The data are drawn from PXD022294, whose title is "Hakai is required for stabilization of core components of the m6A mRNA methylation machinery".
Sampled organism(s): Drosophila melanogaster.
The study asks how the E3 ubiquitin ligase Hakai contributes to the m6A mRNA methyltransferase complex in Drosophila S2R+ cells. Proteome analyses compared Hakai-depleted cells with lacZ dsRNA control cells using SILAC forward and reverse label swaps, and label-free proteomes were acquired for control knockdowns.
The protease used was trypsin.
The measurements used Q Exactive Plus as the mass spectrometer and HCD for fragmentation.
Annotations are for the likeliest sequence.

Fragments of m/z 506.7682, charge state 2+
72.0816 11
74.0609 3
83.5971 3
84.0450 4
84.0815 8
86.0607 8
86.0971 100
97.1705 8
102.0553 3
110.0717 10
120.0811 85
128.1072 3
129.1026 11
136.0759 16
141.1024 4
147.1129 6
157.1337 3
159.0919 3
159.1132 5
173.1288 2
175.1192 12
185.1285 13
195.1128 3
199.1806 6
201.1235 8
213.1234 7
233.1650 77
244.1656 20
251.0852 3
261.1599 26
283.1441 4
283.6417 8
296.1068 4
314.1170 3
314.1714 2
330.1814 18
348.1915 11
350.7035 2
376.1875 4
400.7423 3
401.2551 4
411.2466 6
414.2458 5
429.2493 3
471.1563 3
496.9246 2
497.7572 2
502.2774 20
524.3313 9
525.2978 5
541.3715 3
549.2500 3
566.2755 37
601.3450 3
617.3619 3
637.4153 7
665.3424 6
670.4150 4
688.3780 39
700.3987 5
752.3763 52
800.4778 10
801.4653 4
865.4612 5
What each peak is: 175.1192 y1 | 566.2755 y4 | 283.6417 y4(2+) | 665.3424 y5 | 752.3763 y6 | 865.4612 y7 | 261.1599 b2 | 348.1915 b3 | 502.2774 y4-CH4SO | 549.2500 y4-NH3 | 601.3450 y5-CH4SO | 688.3780 y6-CH4SO | 801.4653 y7-CH4SO | 330.1814 b3-H2O | 429.2493 b4-H2O | 233.1650 a2 | 173.1288 int. LS-CO | 201.1235 int. LS | 72.0816 imm. V | 86.0971 imm. L/I | 120.0811 imm. F
Suggested sequence: FLSVPM(ox)FR
Match confidence: confident
Mods: oxidation on M6; Chemical formula: C48H73N11O11S; Error: +0.7 ppm; Matched intensity: 69%; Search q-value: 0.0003; Species: Drosophila melanogaster; Measured neutral mass: 1011.522 Da; Residues the ladder does not order: P5-F7